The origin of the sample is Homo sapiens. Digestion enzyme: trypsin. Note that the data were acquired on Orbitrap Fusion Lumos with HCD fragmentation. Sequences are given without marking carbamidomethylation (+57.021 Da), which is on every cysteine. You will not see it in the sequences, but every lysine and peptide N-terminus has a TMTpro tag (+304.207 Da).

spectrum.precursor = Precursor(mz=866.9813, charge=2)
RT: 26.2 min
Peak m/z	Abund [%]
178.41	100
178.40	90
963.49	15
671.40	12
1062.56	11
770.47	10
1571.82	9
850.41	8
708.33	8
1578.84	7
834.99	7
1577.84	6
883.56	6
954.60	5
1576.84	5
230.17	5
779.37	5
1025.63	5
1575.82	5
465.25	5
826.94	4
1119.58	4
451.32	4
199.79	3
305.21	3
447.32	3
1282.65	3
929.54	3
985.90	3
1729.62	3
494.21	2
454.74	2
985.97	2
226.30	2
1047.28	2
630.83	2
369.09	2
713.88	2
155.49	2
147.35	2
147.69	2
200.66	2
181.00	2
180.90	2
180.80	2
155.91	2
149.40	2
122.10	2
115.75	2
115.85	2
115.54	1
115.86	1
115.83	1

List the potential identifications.
CQDAAIVGYK, firm, 99%

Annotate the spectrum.
451.32: y1
671.40: y3
770.47: y4
883.56: y5
954.60: y6
1025.63: y7
465.25: b1
708.33: b3
779.37: b4
850.41: b5
963.49: b6
1062.56: b7
1119.58: b8
1282.65: b9
305.21: cleaved tag

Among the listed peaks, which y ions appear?
y1, y3, y4, y5, y6 and y7.

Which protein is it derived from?
Profilin-1 (PFN1, P07737), residues 17 to 26.